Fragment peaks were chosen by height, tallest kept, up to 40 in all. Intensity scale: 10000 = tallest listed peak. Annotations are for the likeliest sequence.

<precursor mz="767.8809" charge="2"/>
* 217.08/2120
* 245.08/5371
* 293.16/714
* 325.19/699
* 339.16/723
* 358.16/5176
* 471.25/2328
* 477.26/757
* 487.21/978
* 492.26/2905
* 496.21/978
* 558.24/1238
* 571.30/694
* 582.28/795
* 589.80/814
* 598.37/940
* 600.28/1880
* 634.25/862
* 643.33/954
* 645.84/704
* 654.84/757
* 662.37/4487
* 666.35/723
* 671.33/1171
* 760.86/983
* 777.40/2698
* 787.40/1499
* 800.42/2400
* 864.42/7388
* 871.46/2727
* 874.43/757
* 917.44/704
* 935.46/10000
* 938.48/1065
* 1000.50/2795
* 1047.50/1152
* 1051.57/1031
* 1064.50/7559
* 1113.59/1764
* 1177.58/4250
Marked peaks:
| m/z | ion |
|---|---|
| 492.26 | y4 |
| 662.37 | y6 |
| 777.40 | y7 |
| 864.42 | y8 |
| 935.46 | y9 |
| 1064.50 | y10 |
| 1177.58 | y11 |
| 645.84 | y12²⁺ |
| 245.08 | b2 |
| 358.16 | b3 |
| 471.25 | b4 |
| 600.28 | b5 |
| 671.33 | b6 |
| 598.37 | y6-CH4SO |
| 800.42 | y8-CH4SO |
| 871.46 | y9-CH4SO |
| 917.44 | y9-H2O |
| 1000.50 | y10-CH4SO |
| 1113.59 | y11-CH4SO |
| 582.28 | b5-H2O |
| 217.08 | a2 |
| 643.33 | a6 |
Rank 1: DEILEASDGIM(ox)VAR (confidence 99%)
Mods: oxidation on M11; Error: +8.3 ppm; Share of listed intensity explained: 81%; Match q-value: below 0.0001; From protein: Pyruvate kinase PKM (PKM, P14618); Neutral mass: 1533.747 Da; Cleavage: one end was not made by the enzyme

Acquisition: The sample analysed here came from Homo sapiens. The sample: material: cerebral cortex; clinical group: chronic traumatic encephalopathy; extract: sarkosyl-insoluble fraction. Peptides were produced with trypsin as the protease. MS instrument: timsTOF Pro.